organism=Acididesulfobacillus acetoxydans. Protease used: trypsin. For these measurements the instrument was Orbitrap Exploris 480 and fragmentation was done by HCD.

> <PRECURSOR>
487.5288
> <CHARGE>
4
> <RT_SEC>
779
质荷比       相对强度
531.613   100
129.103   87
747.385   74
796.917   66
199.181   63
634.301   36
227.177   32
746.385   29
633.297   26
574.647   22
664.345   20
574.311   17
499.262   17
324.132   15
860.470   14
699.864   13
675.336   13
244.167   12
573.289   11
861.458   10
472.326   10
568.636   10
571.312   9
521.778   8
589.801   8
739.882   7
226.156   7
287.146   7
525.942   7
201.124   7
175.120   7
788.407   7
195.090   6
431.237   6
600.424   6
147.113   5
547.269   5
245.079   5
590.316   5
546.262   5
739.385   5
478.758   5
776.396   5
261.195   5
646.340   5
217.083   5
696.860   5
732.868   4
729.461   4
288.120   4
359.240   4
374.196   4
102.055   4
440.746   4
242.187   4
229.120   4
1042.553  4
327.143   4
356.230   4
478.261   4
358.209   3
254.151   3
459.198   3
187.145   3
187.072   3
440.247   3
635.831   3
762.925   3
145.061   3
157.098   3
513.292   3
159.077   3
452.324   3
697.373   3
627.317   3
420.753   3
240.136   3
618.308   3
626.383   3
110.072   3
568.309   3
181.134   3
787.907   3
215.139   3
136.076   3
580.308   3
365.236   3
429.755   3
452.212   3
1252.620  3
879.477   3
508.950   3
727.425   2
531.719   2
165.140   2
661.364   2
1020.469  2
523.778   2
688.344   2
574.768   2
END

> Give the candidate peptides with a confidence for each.
IIKPPAGEVYHRVENPK (almost certain, 99%)

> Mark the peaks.
147.11 -> y1; 244.17 -> y2; 358.21 -> y3; 879.48 -> y7; 440.25 -> y7++; 1042.55 -> y8; 521.78 -> y8++; 571.31 -> y9++; 635.83 -> y10++; 664.35 -> y11++; 699.86 -> y12++; 499.26 -> y13+++; 796.92 -> y14++; 531.61 -> y14+++; 574.31 -> y15+++; 227.18 -> b2; 452.32 -> b4; 129.10 -> y1-H2O; 226.16 -> y2-H2O; 568.31 -> y5-H2O; 431.24 -> y7-H2O++; 627.32 -> y10-NH3++; 739.39 -> y13-H2O++; 739.88 -> y13-NH3++; 787.91 -> y14-H2O++; 788.41 -> y14-NH3++; 199.18 -> a2; 159.08 -> int. GE-CO; 187.07 -> int. GE; 201.12 -> int. EV-CO; 229.12 -> int. EV; 242.19 -> int. IK; 102.06 -> imm(E); 110.07 -> imm(H); 136.08 -> imm(Y); 574.65 -> y15+++ 13C

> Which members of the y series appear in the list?
y1, y2, y3, y7, y8, y9, y10, y11, y12, y13, y14 and y15.

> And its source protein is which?
NADH-quinone oxidoreductase subunit D (nuoD, A0A8S0X0P8), residues 292 to 308.

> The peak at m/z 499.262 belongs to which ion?
The m/z 499.262 peak is y13+++, meaning the last 13 residues (PAGEVYHRVENPK), charge 3+.